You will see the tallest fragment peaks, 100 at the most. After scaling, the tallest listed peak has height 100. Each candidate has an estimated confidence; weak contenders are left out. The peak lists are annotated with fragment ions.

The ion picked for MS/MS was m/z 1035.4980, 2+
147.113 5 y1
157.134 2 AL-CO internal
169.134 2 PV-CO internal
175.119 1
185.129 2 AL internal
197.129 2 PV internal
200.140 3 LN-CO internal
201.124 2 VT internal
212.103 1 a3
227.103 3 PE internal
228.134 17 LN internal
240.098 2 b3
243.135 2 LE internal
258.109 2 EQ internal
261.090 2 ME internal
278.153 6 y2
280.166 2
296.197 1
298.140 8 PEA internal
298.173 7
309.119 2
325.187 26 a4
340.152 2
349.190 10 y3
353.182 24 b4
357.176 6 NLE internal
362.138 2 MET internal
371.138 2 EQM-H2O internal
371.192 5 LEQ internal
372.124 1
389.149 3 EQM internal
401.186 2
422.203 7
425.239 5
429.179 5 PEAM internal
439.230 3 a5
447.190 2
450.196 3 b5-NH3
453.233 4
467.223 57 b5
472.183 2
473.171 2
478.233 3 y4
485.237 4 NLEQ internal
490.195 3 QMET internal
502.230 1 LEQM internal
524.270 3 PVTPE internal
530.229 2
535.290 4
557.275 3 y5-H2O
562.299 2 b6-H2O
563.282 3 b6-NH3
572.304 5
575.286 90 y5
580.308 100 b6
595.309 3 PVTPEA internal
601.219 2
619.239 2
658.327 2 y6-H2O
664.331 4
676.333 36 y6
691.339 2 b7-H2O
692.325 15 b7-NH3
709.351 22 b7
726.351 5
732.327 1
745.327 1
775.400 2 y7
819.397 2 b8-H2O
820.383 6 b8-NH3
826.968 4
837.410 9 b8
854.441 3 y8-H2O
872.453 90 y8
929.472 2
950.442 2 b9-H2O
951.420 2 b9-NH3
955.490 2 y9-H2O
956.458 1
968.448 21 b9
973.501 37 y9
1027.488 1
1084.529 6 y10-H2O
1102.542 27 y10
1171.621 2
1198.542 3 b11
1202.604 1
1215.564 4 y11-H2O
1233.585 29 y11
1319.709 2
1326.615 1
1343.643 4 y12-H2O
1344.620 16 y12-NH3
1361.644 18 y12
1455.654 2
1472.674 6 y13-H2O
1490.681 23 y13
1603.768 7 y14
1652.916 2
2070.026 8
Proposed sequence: [Gln->pyro-Glu]-QGALNLEQMETPVTPEAMK, confident
Chemical formula: C88H144N22O31S2; Monoisotopic mass: 2068.9809 Da; Backbone bonds with an ion: 16 of 18; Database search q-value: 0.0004; Order taken from the database: Q1-A3

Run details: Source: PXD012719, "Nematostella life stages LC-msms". Material from Nematostella vectensis was analysed. Enzymatic digestion was performed using trypsin. Mass spectrometer: Q Exactive. Fragment m/z values are singly charged equivalents where a charge could be assigned, and as recorded otherwise.